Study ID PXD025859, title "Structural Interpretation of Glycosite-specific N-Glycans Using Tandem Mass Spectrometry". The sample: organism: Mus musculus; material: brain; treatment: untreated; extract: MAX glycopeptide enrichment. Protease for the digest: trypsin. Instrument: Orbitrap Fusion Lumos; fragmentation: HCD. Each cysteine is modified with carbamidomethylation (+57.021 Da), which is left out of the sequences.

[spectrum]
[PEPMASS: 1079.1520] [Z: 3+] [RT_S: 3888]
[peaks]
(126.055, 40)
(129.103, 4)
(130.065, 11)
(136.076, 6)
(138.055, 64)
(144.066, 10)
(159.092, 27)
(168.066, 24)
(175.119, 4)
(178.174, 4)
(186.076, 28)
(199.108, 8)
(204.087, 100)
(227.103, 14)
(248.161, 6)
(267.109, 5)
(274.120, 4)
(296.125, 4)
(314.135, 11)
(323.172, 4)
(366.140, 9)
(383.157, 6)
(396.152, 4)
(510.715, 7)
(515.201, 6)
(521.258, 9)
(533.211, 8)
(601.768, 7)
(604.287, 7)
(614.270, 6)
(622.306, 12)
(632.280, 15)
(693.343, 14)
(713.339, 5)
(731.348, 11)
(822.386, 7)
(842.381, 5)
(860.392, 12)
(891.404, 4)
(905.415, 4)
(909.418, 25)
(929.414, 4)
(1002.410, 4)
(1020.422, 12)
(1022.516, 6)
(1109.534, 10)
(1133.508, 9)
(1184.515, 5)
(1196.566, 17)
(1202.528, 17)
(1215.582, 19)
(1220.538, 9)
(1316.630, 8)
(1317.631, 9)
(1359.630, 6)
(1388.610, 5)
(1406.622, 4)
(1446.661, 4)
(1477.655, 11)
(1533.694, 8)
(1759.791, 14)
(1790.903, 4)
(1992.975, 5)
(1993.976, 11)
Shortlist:
#1 QHEHVVECISWAPESSYSSISEATGSETK (confidence 90%)
Modified residues: only the fixed ones
Chemical formula: C137H207N37O52S
Monoisotopic mass: 3234.4412 Da
Intensity explained: 32%
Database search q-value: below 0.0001
Species: Bos taurus
Order not fixed by the main ion series: Q1-A12, P13-E14, S19-I20, G25-E27, T28-K29
Marked peaks: 129.103 y1-H2O, 136.076 Imm-Y, 159.092 Imm-W, 248.161 y2, 296.125 int. PES-H2O, 314.135 int. PES, 515.201 b4-NH3, 521.258 y5, 601.768 b10-NH3^2, 614.270 b5-NH3, 622.306 y6, 693.343 y7, 713.339 b6-NH3, 822.386 y8, 842.381 b7-NH3, 891.404 y9-H2O, 909.418 y9, 1002.410 b8-NH3, 1109.534 y11, 1196.566 y12, 1202.528 b10-NH3, 1359.630 y13, 1388.610 b11-NH3, 1446.661 y14, 1533.694 y15, 1759.791 y17